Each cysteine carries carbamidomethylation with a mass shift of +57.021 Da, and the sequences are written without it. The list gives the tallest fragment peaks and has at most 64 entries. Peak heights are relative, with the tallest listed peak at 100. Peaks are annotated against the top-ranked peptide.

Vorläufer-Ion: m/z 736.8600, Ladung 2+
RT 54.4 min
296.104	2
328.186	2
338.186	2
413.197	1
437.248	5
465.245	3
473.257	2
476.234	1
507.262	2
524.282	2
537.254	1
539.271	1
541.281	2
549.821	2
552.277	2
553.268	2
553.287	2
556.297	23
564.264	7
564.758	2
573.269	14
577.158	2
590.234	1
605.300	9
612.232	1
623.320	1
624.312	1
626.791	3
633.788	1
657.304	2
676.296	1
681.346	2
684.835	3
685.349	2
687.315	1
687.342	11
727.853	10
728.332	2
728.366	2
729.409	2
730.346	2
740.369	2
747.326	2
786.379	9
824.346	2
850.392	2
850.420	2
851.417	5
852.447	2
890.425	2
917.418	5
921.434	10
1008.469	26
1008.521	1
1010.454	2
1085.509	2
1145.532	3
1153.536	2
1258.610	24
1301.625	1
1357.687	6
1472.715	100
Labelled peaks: [(556.297, "y(4)"), (687.342, "y(5) +M"), (850.392, "y(6) +Y"), (921.434, "y(7) +A"), (1008.469, "y(8) +S"), (1145.532, "y(9) +H"), (573.269, "y(9)^2"), (1258.610, "y(10) +L"), (1357.687, "y(11) +V"), (328.186, "b(3) +DVL"), (465.245, "b(4) +H"), (552.277, "b(5) +S"), (623.320, "b(6) +A"), (786.379, "b(7) +Y"), (917.418, "b(8) +M"), (539.271, "y(4)-NH3"), (564.264, "y(9)-H2O^2"), (564.758, "y(9)-NH3^2"), (605.300, "b(6)-H2O"), (437.248, "a(4)"), (524.282, "a(5)"), (727.853, "parent-H2O^2"), (1472.715, "parent")]
Top candidate: DVLHSAYMPHFR (99%)
Mods: none | Chemical formula: C67H97N19O17S | Precursor mass error: +1.6 ppm | Bond coverage: 8 of 11

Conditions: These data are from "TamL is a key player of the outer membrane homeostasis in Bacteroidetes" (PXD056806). Taxonomy: Flavobacterium johnsoniae. Experimental condition: medium: CYE medium. Enzymatic digestion was performed using trypsin. The instrument used was timsTOF Pro.